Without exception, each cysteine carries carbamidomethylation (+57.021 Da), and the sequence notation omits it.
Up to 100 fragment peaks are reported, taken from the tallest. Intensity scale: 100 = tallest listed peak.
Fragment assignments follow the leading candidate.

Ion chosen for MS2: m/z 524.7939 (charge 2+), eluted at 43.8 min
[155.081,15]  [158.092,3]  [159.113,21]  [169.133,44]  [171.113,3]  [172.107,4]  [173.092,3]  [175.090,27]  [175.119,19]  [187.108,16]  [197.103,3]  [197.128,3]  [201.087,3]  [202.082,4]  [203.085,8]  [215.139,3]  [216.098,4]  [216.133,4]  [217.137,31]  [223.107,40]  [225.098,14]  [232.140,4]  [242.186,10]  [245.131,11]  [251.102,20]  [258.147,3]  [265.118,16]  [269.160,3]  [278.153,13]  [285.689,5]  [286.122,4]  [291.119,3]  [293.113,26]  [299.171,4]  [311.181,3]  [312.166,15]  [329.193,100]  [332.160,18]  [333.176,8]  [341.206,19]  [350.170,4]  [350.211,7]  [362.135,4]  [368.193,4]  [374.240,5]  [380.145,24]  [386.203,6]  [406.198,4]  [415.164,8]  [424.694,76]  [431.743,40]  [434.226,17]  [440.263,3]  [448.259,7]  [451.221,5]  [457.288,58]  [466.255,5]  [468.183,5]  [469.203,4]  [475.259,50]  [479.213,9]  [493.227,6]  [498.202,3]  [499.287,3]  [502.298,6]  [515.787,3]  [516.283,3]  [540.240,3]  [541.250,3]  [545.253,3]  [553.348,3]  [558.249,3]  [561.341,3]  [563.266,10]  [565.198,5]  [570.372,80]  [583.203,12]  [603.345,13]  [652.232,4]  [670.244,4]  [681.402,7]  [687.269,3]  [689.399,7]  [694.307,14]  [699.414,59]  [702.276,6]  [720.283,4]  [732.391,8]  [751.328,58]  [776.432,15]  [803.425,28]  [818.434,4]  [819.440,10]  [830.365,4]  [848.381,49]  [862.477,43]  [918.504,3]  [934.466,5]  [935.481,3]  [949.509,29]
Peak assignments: 155.081 is int PG, 158.092 is y1-NH3, 159.113 is a2, 175.119 is y1, 187.108 is b2, 223.107 is int SY-CO, 232.140 is y2, 242.186 is int LK, 251.102 is int SY, 265.118 is int YE-CO, 285.689 is y5++, 293.113 is int YE, 311.181 is y3-H2O, 312.166 is y3-NH3, 329.193 is y3, 332.160 is b3-H2O, 341.206 is y6-H2O++, 350.170 is b3, 350.211 is y6++, 362.135 is int SYE-H2O, 380.145 is int SYE, 406.198 is int YEL, 431.743 is y7++, 440.263 is y4-NH3, 451.221 is a4, 457.288 is y4, 466.255 is y8-H2O++, 475.259 is y8++, 479.213 is b4, 493.227 is int SYEL, 515.787 is parent-H2O++, 516.283 is parent-NH3++, 553.348 is y5-NH3, 570.372 is y5, 681.402 is y6-H2O, 699.414 is y6, 862.477 is y7, 949.509 is y8
Proposed peptide: VSYELKPGR, probability 0.99
Mods: none
Molecular formula: C47H77N13O14
Theoretical neutral mass: 1047.5713 Da
Precursor mass error: +1.9 ppm
Explained intensity: 56%
Bond coverage: 8 of 8
Neutral mass: 1047.573 Da
Probable co-eluting peptide: HSNEDSKSGALGIMK/3 at m/z 525.26, with 225.098 is b2, 278.153 is y2, 448.259 is y4, 468.183 is b4, 561.341 is y5, 670.244 is b6, 689.399 is y7, 776.432 is y8

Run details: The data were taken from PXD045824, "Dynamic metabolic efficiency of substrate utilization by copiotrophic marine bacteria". The study's record names Alteromonas macleodii and Ruegeria pomeroyi DSS-3. Sample conditions: strain: DSS-3; material: cells; medium: glucose + acetate. Protein cleavage by trypsin. The instrument was Orbitrap Fusion.